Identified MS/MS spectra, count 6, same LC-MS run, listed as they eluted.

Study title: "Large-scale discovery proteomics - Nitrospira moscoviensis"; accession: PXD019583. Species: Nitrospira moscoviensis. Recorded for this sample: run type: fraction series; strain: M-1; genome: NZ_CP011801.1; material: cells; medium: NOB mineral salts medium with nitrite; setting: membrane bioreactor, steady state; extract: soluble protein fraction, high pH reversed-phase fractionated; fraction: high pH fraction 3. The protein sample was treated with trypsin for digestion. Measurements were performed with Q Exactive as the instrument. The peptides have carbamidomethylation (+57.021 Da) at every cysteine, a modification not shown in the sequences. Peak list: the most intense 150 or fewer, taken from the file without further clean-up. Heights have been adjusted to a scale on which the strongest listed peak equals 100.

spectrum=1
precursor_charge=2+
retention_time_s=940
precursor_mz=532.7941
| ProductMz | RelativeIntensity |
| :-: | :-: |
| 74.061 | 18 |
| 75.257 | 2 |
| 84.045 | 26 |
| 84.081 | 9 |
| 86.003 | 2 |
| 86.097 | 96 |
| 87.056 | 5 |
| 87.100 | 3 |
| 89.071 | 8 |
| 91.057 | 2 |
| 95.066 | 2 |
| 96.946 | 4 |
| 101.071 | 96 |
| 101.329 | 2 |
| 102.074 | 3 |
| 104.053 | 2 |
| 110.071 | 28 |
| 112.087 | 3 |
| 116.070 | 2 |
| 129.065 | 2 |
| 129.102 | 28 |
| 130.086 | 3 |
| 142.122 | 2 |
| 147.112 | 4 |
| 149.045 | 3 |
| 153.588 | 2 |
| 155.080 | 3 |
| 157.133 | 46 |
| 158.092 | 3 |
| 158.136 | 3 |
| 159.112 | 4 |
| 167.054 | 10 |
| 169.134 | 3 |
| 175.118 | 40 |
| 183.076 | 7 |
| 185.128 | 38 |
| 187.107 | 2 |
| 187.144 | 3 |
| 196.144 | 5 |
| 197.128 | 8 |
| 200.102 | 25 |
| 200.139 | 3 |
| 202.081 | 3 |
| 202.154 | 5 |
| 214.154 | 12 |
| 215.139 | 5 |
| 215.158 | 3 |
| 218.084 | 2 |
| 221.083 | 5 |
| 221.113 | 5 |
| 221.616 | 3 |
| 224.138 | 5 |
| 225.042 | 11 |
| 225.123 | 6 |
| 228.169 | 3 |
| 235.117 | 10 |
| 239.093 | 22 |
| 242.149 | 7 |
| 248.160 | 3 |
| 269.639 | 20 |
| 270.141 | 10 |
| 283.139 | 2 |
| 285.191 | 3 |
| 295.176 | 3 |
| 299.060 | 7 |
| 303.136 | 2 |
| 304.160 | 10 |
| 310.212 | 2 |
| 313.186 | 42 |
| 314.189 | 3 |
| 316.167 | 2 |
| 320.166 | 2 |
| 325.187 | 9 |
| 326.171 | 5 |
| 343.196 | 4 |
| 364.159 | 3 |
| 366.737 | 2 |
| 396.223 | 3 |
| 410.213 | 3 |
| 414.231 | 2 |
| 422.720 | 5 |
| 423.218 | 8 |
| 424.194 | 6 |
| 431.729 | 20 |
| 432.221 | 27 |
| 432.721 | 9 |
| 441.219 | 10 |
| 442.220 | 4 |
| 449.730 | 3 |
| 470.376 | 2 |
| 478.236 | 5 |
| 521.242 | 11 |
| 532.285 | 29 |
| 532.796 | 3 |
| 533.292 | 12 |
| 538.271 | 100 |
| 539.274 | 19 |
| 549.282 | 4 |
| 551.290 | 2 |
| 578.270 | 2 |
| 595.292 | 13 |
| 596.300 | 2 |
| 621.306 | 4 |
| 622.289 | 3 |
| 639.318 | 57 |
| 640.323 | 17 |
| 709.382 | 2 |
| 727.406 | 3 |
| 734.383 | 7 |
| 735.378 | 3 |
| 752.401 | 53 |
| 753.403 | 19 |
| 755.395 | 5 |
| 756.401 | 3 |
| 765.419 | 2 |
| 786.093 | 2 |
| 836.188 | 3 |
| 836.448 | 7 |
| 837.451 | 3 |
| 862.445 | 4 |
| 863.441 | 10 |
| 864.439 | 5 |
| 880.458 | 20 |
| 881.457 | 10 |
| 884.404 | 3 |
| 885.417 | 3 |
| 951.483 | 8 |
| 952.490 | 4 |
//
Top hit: LAQLTPHER
How sure: confident, 99%
Precursor mass error: -3.6 ppm; Explained intensity: 73%; Protein match: Putative 37.6 kDa protein in cld 5'region (NITMOv2_4523, A0A0K2GJV1); Protein's organism: Nitrospira moscoviensis; Order taken from the database: L1-A2
What each peak is: 175.118 y1, 304.160 y2, 441.219 y3, 538.271 y4, 269.639 y4²⁺, 639.318 y5, 320.166 y5²⁺, 752.401 y6, 880.458 y7, 185.128 b2, 313.186 b3, 158.092 y1-NH3, 424.194 y3-NH3, 521.242 y4-NH3, 621.306 y5-H2O, 622.289 y5-NH3, 862.445 y7-H2O, 863.441 y7-NH3, 431.729 y7-H2O²⁺, 432.221 y7-NH3²⁺, 295.176 b3-H2O, 157.133 a2, 285.191 a3, 532.796 prec²⁺, 187.144 internal LT-CO, 197.128 internal LT-H2O, 200.102 internal AQ, 214.154 internal QL-CO, 215.139 internal LT, 235.117 internal PH, 242.149 internal QL, 325.187 internal QLT-H2O, 343.196 internal QLT, 364.159 internal PHE, 414.231 internal AQLT, 74.061 Imm-T, 84.045 Imm-E-H2O, 86.097 Imm-L/I, 101.071 Imm-Q, 110.071 Imm-H, 112.087 Imm-R-NH3, 87.100 Imm-L/I M+1, 102.074 Imm-Q M+1, 158.136 a2 M+1, 215.158 internal QL-CO M+1, 270.141 y4²⁺ M+1, 314.189 b3 M+1, 432.721 y7-NH3²⁺ M+1, 442.220 y3 M+1, 539.274 y4 M+1, 640.323 y5 M+1, 753.403 y6 M+1, 864.439 y7-NH3 M+1, 881.457 y7 M+1

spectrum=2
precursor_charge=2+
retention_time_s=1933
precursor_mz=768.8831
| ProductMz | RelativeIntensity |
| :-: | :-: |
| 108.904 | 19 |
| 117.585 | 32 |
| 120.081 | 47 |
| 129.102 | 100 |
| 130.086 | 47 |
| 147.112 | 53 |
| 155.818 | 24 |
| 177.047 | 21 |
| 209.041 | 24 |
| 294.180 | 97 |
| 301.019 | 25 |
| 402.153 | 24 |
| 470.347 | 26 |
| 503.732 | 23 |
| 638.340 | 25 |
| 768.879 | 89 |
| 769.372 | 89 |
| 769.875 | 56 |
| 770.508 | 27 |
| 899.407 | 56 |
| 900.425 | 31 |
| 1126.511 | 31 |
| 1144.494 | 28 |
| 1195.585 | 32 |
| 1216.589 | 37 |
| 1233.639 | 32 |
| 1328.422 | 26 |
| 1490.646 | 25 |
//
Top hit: SSEIRNPDGSTVFK
How sure: probable, 90%
Precursor mass error: -4.1 ppm; Explained intensity: 41%; Protein match: Vitamin B12-dependent ribonucleotide reductase (nrdJ, A0A0K2GCN6); Protein's organism: Nitrospira moscoviensis; Order taken from the database: S1-E3, I4-D8, G9-T11
What each peak is: 147.112 y1, 294.180 y2, 638.340 y6, 1233.639 y11, 899.407 b8, 1144.494 b11, 130.086 y1-NH3, 768.879 prec²⁺, 120.081 Imm-F

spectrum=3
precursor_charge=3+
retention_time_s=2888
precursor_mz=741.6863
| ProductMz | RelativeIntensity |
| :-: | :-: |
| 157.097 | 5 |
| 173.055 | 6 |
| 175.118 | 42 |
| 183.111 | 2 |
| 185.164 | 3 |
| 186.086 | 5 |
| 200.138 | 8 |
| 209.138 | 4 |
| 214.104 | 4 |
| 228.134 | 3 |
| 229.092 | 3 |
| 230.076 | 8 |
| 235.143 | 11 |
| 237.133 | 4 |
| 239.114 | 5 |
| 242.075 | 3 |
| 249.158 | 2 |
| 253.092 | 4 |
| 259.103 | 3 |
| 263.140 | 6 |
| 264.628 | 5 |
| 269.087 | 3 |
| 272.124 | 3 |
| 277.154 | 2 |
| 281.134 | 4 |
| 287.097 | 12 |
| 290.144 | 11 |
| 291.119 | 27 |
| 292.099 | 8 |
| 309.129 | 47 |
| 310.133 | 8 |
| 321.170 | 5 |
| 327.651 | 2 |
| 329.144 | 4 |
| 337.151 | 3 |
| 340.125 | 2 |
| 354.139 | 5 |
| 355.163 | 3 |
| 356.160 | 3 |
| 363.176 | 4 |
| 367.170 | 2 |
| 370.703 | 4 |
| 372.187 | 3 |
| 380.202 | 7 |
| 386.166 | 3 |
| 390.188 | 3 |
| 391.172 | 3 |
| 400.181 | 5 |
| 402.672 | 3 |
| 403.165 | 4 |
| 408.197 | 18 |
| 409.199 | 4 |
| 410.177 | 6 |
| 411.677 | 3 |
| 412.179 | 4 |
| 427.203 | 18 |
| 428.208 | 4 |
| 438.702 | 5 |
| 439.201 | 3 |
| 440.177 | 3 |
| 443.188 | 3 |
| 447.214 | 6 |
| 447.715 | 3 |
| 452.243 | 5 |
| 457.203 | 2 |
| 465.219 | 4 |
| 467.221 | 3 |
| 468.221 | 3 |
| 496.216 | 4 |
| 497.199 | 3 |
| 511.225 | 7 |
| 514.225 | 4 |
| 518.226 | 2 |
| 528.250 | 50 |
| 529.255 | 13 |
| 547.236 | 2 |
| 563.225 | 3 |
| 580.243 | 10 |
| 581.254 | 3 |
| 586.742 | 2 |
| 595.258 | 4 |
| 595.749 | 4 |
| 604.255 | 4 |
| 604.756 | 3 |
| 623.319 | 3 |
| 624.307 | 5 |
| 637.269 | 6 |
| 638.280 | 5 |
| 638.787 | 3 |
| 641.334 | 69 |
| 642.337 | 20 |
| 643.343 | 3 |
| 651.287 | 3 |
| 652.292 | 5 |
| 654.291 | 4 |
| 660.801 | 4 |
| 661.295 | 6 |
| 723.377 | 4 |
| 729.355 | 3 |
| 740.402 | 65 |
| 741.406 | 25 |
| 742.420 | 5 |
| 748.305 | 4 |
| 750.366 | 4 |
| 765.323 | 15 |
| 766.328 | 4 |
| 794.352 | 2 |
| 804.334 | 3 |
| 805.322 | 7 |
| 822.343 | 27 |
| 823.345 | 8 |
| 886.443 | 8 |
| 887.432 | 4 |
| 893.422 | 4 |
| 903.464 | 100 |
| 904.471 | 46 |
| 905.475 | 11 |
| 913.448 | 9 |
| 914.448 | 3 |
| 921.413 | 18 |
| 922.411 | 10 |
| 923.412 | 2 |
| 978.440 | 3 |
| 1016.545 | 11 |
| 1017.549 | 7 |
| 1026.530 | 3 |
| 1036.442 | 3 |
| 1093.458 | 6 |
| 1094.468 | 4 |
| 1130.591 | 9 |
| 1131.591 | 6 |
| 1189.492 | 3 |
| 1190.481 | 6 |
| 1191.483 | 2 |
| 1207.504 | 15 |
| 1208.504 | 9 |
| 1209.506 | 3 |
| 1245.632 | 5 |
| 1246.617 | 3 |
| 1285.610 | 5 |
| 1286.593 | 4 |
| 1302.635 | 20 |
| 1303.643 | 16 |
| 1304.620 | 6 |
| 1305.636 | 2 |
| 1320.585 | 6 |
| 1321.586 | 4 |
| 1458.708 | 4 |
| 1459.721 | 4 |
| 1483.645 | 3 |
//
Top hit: GNHVGDGQGVGDNIYVITHDR
How sure: confident, 98%
Precursor mass error: -4.2 ppm; Explained intensity: 78%; Protein match: Putative ferredoxin-like protein YfhL (yfhL, A0A0K2GJ12); Protein's organism: Nitrospira moscoviensis; Order taken from the database: G1-H3
What each peak is: 175.118 y1, 290.144 y2, 427.203 y3, 214.104 y3²⁺, 528.250 y4, 264.628 y4²⁺, 641.334 y5, 321.170 y5²⁺, 370.703 y6²⁺, 903.464 y7, 1016.545 y8, 1130.591 y9, 623.319 y10²⁺, 1302.635 y11, 309.129 b3, 408.197 b4, 465.219 b5, 580.243 b6, 637.269 b7, 765.323 b8, 822.343 b9, 411.677 b9²⁺, 921.413 b10, 978.440 b11, 1093.458 b12, 547.236 b12²⁺, 1207.504 b13, 604.255 b13²⁺, 1320.585 b14, 660.801 b14²⁺, 1483.645 b15, 410.177 y3-NH3, 511.225 y4-NH3, 624.307 y5-NH3, 723.377 y6-NH3, 886.443 y7-NH3, 1285.610 y11-NH3, 291.119 b3-H2O, 292.099 b3-NH3, 390.188 b4-H2O, 391.172 b4-NH3, 563.225 b6-NH3, 748.305 b8-NH3, 804.334 b9-H2O, 805.322 b9-NH3, 402.672 b9-H2O²⁺, 403.165 b9-NH3²⁺, 1189.492 b13-H2O, 1190.481 b13-NH3, 595.749 b13-NH3²⁺, 281.134 a3, 380.202 a4, 794.352 a9, 893.422 a10, 157.097 internal VG, 173.055 internal GD, 186.086 internal GQ, 200.138 internal NI-CO, 209.138 internal HV-CO, 228.134 internal NI, 230.076 internal DN, 235.143 internal YV-CO, 237.133 internal HV, 239.114 internal TH, 249.158 internal IY-CO, 253.092 internal HD, 263.140 internal YV, 272.124 internal VGD, 277.154 internal IY, 287.097 internal GDN, 329.144 internal VGDG, 354.139 internal THD, 386.166 internal VGDN, 400.181 internal GDNI, 467.221 internal ITHD, 310.133 b3 M+1, 409.199 b4 M+1, 428.208 y3 M+1, 529.255 y4 M+1, 604.756 b13²⁺ M+1, 642.337 y5 M+1, 643.343 y5 M+2, 766.328 b8 M+1, 823.345 b9 M+1, 904.471 y7 M+1, 905.475 y7 M+2, 922.411 b10 M+1, 923.412 b10 M+2, 1017.549 y8 M+1, 1094.468 b12 M+1, 1131.591 y9 M+1, 1191.483 b13-NH3 M+1, 1208.504 b13 M+1, 1209.506 b13 M+2, 1303.643 y11 M+1, 1321.586 b14 M+1

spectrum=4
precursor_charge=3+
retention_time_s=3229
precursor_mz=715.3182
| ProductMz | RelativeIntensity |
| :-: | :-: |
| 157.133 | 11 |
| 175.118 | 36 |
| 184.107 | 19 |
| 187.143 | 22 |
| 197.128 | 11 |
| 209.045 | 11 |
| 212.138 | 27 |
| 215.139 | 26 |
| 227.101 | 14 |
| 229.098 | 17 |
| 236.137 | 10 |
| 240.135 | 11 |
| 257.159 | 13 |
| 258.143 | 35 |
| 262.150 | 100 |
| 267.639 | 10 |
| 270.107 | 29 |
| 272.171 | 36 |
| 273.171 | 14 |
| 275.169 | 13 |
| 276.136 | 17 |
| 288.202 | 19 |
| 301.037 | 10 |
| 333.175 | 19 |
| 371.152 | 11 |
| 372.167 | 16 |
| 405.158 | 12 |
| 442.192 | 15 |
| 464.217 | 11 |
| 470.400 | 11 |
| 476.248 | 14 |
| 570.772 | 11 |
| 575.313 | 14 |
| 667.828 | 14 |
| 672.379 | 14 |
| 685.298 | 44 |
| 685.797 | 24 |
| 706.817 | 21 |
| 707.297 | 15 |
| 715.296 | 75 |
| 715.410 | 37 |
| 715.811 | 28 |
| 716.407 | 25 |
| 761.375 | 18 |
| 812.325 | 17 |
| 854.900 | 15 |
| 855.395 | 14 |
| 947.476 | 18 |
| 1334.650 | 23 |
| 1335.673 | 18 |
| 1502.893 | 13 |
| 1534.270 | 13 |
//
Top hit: M[Oxidation]KCPFCDELEDKVVDSR
How sure: probable, 90%
Precursor mass error: -2.6 ppm; Explained intensity: 26%; Protein match: Transcriptional repressor NrdR (nrdR, A0A0K2G6T1); Protein's organism: Nitrospira moscoviensis; Order taken from the database: M1-K2, P4-L9, E10-K12, V14-D15
What each peak is: 175.118 y1, 262.150 y2, 476.248 y4, 575.313 y5, 947.476 y8, 854.900 y14²⁺, 276.136 b2, 212.138 b2-CH4SO, 372.167 b3-CH4SO, 405.158 internal CPF, 855.395 y14²⁺ M+1

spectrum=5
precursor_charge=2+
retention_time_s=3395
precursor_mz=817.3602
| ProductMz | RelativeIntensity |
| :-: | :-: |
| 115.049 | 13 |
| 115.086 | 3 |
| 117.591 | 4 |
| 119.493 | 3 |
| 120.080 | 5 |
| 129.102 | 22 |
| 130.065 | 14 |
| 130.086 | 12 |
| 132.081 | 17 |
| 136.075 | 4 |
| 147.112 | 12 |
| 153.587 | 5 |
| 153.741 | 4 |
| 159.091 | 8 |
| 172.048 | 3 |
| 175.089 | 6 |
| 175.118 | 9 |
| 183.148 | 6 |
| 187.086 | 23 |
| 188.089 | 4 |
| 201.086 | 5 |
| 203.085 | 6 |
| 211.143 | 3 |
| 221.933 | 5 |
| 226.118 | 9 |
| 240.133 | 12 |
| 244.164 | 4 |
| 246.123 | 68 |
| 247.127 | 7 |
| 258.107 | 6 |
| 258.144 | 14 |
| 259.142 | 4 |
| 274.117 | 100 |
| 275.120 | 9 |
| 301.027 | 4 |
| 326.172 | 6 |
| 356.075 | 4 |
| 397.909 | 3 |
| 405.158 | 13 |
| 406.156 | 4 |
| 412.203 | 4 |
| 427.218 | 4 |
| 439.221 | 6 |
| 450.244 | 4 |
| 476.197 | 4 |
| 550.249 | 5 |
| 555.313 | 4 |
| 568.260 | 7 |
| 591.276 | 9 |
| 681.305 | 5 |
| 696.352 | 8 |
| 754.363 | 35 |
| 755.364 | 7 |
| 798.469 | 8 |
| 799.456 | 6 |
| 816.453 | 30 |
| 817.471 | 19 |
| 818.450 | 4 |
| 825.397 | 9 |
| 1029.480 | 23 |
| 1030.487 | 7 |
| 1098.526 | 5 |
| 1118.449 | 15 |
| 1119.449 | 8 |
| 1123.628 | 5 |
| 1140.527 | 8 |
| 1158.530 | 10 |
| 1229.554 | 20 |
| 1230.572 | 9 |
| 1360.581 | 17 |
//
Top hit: SWMAEGFEKEYEK
How sure: confident, 99%
Precursor mass error: -4.4 ppm; Explained intensity: 53%; Protein match: Putative Monoheme cytochrome c (NITMOv2_0733, A0A0K2G8I5); Protein's organism: Nitrospira moscoviensis; Order taken from the database: S1-W2, G6-F7, Y11-E12
What each peak is: 147.112 y1, 439.221 y3, 568.260 y4, 696.352 y5, 825.397 y6, 1029.480 y8, 1158.530 y9, 1229.554 y10, 274.117 b2, 405.158 b3, 476.197 b4, 129.102 y1-H2O, 130.086 y1-NH3, 258.144 y2-H2O, 550.249 y4-H2O, 1140.527 y9-H2O, 246.123 a2, 175.089 internal MA-CO, 201.086 internal AE, 203.085 internal MA, 258.107 internal AEG, 120.080 Imm-F, 136.075 Imm-Y, 159.091 Imm-W, 247.127 a2 M+1, 275.120 b2 M+1, 1030.487 y8 M+1

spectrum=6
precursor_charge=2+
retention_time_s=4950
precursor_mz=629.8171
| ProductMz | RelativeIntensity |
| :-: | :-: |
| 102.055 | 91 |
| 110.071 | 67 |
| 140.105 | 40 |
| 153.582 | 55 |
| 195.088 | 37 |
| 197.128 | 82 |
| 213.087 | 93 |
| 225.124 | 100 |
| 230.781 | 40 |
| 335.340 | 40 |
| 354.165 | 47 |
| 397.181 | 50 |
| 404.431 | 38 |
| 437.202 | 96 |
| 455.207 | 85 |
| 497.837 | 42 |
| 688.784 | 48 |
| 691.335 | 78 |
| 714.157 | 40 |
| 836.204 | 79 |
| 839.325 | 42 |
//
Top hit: [Gln->pyro-Glu]-QIETITTGHYL
How sure: probable, 90%
Precursor mass error: -3.5 ppm; Explained intensity: 57%; Protein match: Proteasome-associated ATPase (arc, A0A0K2GG68); Protein's organism: Nitrospira moscoviensis; Order taken from the database: Q1-I2, T6-L11
What each peak is: 691.335 y6, 225.124 b2, 354.165 b3, 455.207 b4, 437.202 b4-H2O, 197.128 a2, 195.088 internal GH, 397.181 internal TTGH, 102.055 Imm-E, 110.071 Imm-H